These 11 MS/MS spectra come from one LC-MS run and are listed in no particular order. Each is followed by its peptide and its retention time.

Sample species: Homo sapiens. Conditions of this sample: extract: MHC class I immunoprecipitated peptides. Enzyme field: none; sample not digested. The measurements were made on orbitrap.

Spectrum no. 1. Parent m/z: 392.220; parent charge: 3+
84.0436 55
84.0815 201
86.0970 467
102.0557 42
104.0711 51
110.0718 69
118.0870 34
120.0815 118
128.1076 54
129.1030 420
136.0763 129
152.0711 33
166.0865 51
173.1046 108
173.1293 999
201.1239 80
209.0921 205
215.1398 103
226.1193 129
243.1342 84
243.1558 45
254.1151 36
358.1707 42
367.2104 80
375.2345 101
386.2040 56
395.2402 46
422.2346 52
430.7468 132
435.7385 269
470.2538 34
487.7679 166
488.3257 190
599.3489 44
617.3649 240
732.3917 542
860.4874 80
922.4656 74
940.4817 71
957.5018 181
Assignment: SLNKDELRTV [near certain]
Peak labels:
| m/z | ion |
|---|---|
| 84.0436 | E-H2O immonium |
| 84.0815 | K-NH3 immonium |
| 86.0970 | L/I immonium |
| 102.0557 | E immonium |
| 118.0870 | y1 |
| 173.1293 | a2 |
| 201.1239 | b2 |
| 215.1398 | EL-CO internal |
| 243.1342 | EL internal |
| 358.1707 | NKD internal |
| 375.2345 | y3 |
| 422.2346 | y7-NH3++ |
| 430.7468 | y7++ |
| 470.2538 | b8-NH3++ |
| 487.7679 | y8++ |
| 488.3257 | y4 |
| 599.3489 | y5-H2O |
| 617.3649 | y5 |
| 732.3917 | y6 |
| 860.4874 | y7 |
| 957.5018 | y8-NH3 |
Eluted at 43.7 min

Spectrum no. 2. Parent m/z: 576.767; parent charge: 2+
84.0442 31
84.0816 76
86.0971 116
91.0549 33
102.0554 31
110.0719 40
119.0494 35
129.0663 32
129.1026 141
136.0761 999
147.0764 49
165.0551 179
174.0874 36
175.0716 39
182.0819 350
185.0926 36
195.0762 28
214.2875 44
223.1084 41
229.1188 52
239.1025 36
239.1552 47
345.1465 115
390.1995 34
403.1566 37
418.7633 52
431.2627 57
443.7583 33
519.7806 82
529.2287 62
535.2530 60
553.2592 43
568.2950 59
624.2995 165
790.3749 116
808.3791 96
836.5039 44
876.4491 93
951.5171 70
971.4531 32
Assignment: SSSKYAPSYY [near certain]
Peak labels:
| m/z | ion |
|---|---|
| 84.0816 | K-NH3 immonium |
| 136.0761 | Y immonium |
| 147.0764 | a2 |
| 175.0716 | b2 |
| 182.0819 | y1 |
| 185.0926 | PS internal |
| 345.1465 | y2 |
| 390.1995 | b4 |
| 529.2287 | y4 |
| 535.2530 | b5-H2O |
| 553.2592 | b5 |
| 624.2995 | b6 |
| 790.3749 | b8-H2O |
| 808.3791 | b8 |
| 971.4531 | b9 |
Eluted at 46.3 min

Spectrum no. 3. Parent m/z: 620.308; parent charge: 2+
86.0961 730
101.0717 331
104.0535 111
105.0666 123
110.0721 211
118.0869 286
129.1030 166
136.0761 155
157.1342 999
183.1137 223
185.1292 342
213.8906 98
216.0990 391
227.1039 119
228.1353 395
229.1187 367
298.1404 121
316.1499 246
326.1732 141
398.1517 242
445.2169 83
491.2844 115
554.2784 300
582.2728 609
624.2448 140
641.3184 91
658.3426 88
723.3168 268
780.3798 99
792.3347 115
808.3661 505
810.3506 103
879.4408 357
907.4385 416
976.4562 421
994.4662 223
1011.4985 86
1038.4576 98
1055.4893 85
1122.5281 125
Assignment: ALMEHPEVSQV [near certain]
Peak labels:
| m/z | ion |
|---|---|
| 86.0961 | L/I immonium |
| 101.0717 | Q immonium |
| 104.0535 | M immonium |
| 110.0721 | H immonium |
| 118.0869 | y1 |
| 157.1342 | a2 |
| 185.1292 | b2 |
| 216.0990 | SQ internal |
| 227.1039 | PE internal |
| 228.1353 | y2-H2O |
| 229.1187 | y2-NH3 |
| 316.1499 | y3-NH3 |
| 326.1732 | PEV internal |
| 398.1517 | MEH internal |
| 445.2169 | b4 |
| 554.2784 | a5 |
| 582.2728 | b5 |
| 641.3184 | y6-NH3 |
| 658.3426 | y6 |
| 780.3798 | a7 |
| 808.3661 | b7 |
| 879.4408 | a8 |
| 907.4385 | b8 |
| 976.4562 | b9-H2O |
| 994.4662 | b9 |
| 1038.4576 | y9-NH3 |
| 1055.4893 | y9 |
| 1122.5281 | b10 |
Eluted at 56.8 min

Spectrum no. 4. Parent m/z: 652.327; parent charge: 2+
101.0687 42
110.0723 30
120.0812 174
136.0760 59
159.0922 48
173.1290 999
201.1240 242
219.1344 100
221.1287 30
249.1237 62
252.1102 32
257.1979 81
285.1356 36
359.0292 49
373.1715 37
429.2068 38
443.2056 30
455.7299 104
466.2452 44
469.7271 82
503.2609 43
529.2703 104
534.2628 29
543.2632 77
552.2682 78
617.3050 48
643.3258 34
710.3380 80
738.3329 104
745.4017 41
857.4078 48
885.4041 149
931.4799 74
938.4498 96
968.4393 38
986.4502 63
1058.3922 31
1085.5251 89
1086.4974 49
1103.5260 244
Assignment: TVGDWKNHFTV [near certain]
Peak labels:
| m/z | ion |
|---|---|
| 110.0723 | H immonium |
| 120.0812 | F immonium |
| 159.0922 | W immonium |
| 173.1290 | a2 |
| 201.1240 | b2 |
| 219.1344 | y2 |
| 221.1287 | FT-CO internal |
| 249.1237 | FT internal |
| 252.1102 | NH internal |
| 285.1356 | HF internal |
| 373.1715 | b4 |
| 466.2452 | y7++ |
| 469.7271 | b8++ |
| 503.2609 | y4 |
| 534.2628 | b9-H2O++ |
| 543.2632 | b9++ |
| 552.2682 | y9++ |
| 617.3050 | y5 |
| 643.3258 | p-H2O++ |
| 745.4017 | y6 |
| 931.4799 | y7 |
| 938.4498 | b8 |
| 1085.5251 | b9 |
| 1086.4974 | y9-NH3 |
| 1103.5260 | y9 |
Eluted at 63.5 min

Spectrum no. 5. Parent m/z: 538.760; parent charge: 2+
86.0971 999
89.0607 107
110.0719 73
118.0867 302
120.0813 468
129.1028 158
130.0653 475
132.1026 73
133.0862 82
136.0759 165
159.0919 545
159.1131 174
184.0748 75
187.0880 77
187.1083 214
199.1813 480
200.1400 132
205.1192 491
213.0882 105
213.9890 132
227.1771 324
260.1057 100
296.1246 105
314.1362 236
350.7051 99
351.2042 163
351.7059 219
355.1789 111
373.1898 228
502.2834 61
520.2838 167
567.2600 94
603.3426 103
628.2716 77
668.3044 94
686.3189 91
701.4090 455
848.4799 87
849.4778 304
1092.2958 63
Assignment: QMLPDTWSV [near certain]
Peak labels:
| m/z | ion |
|---|---|
| 86.0971 | L/I immonium |
| 118.0867 | y1 |
| 159.0919 | W immonium |
| 187.1083 | y2-H2O |
| 205.1192 | y2 |
| 260.1057 | b2 |
| 296.1246 | PDT-H2O internal |
| 314.1362 | PDT internal |
| 355.1789 | b3-H2O |
| 373.1898 | b3 |
| 567.2600 | b5-H2O |
| 668.3044 | b6-H2O |
| 686.3189 | b6 |
Eluted at 89.2 min

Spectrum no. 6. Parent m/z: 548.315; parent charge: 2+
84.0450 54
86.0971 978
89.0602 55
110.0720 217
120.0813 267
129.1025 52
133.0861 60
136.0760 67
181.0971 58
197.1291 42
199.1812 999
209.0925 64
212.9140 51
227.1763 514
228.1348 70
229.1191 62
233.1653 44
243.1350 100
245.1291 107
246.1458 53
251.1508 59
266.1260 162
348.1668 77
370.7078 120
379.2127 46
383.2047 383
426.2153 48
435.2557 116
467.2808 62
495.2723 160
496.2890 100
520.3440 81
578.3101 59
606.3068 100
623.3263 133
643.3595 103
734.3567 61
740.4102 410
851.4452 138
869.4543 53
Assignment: LLEPFIHQV [near certain]
Peak labels:
| m/z | ion |
|---|---|
| 84.0450 | E-H2O immonium |
| 86.0971 | L/I immonium |
| 110.0720 | H immonium |
| 120.0813 | F immonium |
| 199.1812 | a2 |
| 227.1763 | b2 |
| 228.1348 | y2-H2O |
| 229.1191 | y2-NH3 |
| 243.1350 | LE internal |
| 245.1291 | PF internal |
| 246.1458 | y2 |
| 251.1508 | IH internal |
| 266.1260 | HQ internal |
| 370.7078 | y6++ |
| 379.2127 | IHQ internal |
| 383.2047 | y3 |
| 495.2723 | PFIH internal |
| 496.2890 | y4 |
| 643.3595 | y5 |
| 740.4102 | y6 |
| 851.4452 | y7-H2O |
| 869.4543 | y7 |
Eluted at 81.7 min

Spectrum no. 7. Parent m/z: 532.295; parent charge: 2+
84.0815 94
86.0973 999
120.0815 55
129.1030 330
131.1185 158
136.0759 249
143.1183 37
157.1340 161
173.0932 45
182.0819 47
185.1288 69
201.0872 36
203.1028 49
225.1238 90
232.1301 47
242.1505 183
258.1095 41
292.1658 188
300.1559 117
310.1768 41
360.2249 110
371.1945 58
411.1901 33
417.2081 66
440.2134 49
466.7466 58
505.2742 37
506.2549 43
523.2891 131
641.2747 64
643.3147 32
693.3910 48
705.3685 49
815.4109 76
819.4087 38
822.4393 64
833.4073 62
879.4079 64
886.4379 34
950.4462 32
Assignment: IQEAVYKNV [near certain]
Peak labels:
| m/z | ion |
|---|---|
| 84.0815 | K-NH3 immonium |
| 86.0973 | L/I immonium |
| 136.0759 | Y immonium |
| 173.0932 | EA-CO internal |
| 201.0872 | EA internal |
| 225.1238 | b2-NH3 |
| 232.1301 | y2 |
| 242.1505 | b2 |
| 258.1095 | QE internal |
| 292.1658 | YK internal |
| 300.1559 | EAV internal |
| 360.2249 | y3 |
| 371.1945 | b3 |
| 466.7466 | y8-H2O++ |
| 523.2891 | y4 |
| 693.3910 | y6 |
| 822.4393 | y7 |
Eluted at 47.5 min

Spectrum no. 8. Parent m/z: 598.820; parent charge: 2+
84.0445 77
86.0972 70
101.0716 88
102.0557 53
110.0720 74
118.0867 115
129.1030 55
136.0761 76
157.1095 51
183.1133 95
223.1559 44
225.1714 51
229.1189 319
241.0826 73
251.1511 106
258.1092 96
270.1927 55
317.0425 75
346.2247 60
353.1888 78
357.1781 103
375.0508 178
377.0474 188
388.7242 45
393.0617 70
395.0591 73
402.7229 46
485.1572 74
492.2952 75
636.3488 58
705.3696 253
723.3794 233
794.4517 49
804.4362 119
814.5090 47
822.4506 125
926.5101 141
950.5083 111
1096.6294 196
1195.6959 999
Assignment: HLLQSGSVQEV [near certain]
Peak labels:
| m/z | ion |
|---|---|
| 84.0445 | E-H2O immonium |
| 86.0972 | L/I immonium |
| 101.0716 | Q immonium |
| 102.0557 | E immonium |
| 110.0720 | H immonium |
| 118.0867 | y1 |
| 223.1559 | a2 |
| 229.1189 | y2-H2O |
| 251.1511 | b2 |
| 258.1092 | QE internal |
| 346.2247 | b3-H2O |
| 353.1888 | b7-H2O++ |
| 357.1781 | y3-H2O |
| 402.7229 | b8-H2O++ |
| 492.2952 | b4 |
| 636.3488 | b6 |
| 705.3696 | b7-H2O |
| 723.3794 | b7 |
| 794.4517 | a8 |
| 804.4362 | b8-H2O |
| 822.4506 | b8 |
| 950.5083 | b9 |
Eluted at 52.8 min

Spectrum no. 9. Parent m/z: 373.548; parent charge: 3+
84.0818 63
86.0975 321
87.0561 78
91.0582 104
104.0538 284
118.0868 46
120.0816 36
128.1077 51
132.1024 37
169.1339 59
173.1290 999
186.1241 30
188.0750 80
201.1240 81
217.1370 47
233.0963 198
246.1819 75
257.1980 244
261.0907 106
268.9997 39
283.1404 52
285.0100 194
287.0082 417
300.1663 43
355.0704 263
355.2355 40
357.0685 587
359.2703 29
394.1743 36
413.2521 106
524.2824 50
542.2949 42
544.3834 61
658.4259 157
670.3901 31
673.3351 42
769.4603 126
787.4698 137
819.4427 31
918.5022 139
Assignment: SLMENGKIKV [near certain]
Peak labels:
| m/z | ion |
|---|---|
| 84.0818 | K-NH3 immonium |
| 86.0975 | L/I immonium |
| 87.0561 | N immonium |
| 104.0538 | M immonium |
| 118.0868 | y1 |
| 173.1290 | a2 |
| 186.1241 | GK internal |
| 201.1240 | b2 |
| 233.0963 | ME-CO internal |
| 246.1819 | y2 |
| 261.0907 | ME internal |
| 300.1663 | NGK internal |
| 359.2703 | y3 |
| 413.2521 | NGKI internal |
| 544.3834 | y5 |
| 658.4259 | y6 |
| 769.4603 | y7-H2O |
| 787.4698 | y7 |
| 918.5022 | y8 |
Eluted at 52.7 min

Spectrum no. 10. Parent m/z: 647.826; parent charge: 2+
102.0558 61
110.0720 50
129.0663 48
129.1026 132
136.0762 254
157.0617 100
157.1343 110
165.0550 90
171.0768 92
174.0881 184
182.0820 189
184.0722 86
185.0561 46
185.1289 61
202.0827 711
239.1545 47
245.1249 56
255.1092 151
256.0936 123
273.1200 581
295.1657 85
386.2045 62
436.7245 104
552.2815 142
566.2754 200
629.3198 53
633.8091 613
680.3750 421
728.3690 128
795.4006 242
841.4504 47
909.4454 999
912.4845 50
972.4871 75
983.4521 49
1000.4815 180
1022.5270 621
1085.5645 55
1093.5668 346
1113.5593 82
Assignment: NSAINDGRTALY [near certain]
Peak labels:
| m/z | ion |
|---|---|
| 136.0762 | Y immonium |
| 157.1343 | AI-CO internal |
| 174.0881 | a2 |
| 182.0820 | y1 |
| 184.0722 | b2-H2O |
| 185.0561 | b2-NH3 |
| 185.1289 | AI internal |
| 202.0827 | b2 |
| 245.1249 | a3 |
| 255.1092 | b3-H2O |
| 256.0936 | b3-NH3 |
| 273.1200 | b3 |
| 295.1657 | y2 |
| 386.2045 | b4 |
| 680.3750 | y6 |
| 795.4006 | y7 |
| 909.4454 | y8 |
| 972.4871 | a10 |
| 983.4521 | b10-NH3 |
| 1000.4815 | b10 |
| 1022.5270 | y9 |
| 1093.5668 | y10 |
| 1113.5593 | b11 |
Eluted at 52.6 min

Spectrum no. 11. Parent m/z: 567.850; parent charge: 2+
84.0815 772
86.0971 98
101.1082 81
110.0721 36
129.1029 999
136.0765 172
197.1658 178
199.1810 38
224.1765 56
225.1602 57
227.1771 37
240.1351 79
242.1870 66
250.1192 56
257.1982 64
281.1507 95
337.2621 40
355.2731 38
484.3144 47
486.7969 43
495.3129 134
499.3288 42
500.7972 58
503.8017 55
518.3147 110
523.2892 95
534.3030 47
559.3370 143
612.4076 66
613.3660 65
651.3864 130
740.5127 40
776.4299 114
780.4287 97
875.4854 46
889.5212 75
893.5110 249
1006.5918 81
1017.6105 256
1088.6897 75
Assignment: KLLEKKNYV [near certain]
Peak labels:
| m/z | ion |
|---|---|
| 84.0815 | K-NH3 immonium |
| 86.0971 | L/I immonium |
| 101.1082 | a1 |
| 136.0765 | Y immonium |
| 199.1810 | LL-CO internal |
| 224.1765 | b2-H2O |
| 225.1602 | b2-NH3 |
| 227.1771 | LL internal |
| 242.1870 | b2 |
| 257.1982 | KK internal |
| 281.1507 | y2 |
| 337.2621 | b3-H2O |
| 355.2731 | b3 |
| 484.3144 | b4 |
| 499.3288 | LEKK internal |
| 500.7972 | b8-NH3++ |
| 503.8017 | y8++ |
| 523.2892 | y4 |
| 534.3030 | KKNY internal |
| 559.3370 | p-NH3++ |
| 612.4076 | b5 |
| 651.3864 | y5 |
| 740.5127 | b6 |
| 780.4287 | y6 |
| 893.5110 | y7 |
| 1006.5918 | y8 |
| 1017.6105 | b8 |
Eluted at 33.6 min